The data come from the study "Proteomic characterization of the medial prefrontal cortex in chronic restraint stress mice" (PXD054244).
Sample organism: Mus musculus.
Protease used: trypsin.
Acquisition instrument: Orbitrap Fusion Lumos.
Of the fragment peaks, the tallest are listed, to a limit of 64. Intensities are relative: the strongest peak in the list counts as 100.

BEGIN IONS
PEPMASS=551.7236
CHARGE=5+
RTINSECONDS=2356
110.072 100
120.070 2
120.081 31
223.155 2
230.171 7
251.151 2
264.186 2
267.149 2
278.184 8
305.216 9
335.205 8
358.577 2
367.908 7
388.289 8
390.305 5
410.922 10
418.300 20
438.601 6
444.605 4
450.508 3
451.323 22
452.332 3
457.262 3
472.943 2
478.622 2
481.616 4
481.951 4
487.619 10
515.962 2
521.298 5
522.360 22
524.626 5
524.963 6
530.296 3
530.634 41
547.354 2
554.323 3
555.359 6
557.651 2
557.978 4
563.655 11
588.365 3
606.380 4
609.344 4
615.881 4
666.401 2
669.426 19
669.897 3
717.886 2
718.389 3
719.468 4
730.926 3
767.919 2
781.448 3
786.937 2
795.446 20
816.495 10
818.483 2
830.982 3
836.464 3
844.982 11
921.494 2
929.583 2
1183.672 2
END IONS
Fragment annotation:
- 451.323: y1 +K[+304.2071]
- 522.360: y2 +A
- 669.426: y3 +F
- 816.495: y4 +F
- 929.583: y5 +L
- 418.300: b1 +[+304.2071]-L
- 555.359: b2 +H
- 278.184: b2++
- 335.205: b3++ +N
- 367.908: b4+++ +K[+304.2071]
- 615.881: b5++ +E
- 410.922: b5+++
- 666.401: b6++ +T
- 444.605: b6+++
- 730.926: b7++ +E
- 487.619: b7+++
- 795.446: b8++ +E
- 530.634: b8+++
- 844.982: b9++ +V
- 563.655: b9+++
- 609.344: b10+++ +H
- 786.937: b8-NH3++
- 836.464: b9-NH3++
- 390.305: a1
- 223.155: int(HL-CO)
- 251.151: int(HL)
- 547.354: int(NK[+304.2071])
- 110.072: imm H
- 120.081: imm F
- 305.216: intact tag
First choice: [+304.2071]-LHNK[+304.2071]ETEEVHLFFAK[+304.2071]
Confidence in the match: high
Lower-ranked matches: -
Mods: a TMTpro tag on the N-terminus, a TMTpro tag on K4 and a TMTpro tag on K15 | Formula: C109[13C]21H203N25[15N]6O33 | Intensity explained: 78% | Bond coverage: 14 of 14 | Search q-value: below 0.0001 | Protein match: Rho guanine nucleotide exchange factor 9 (Arhgef9, Q3UTH8) | Location: 394-408 | Taxon: Mus musculus | Neutral mass: 2753.582 Da | Stretches of unproven order: none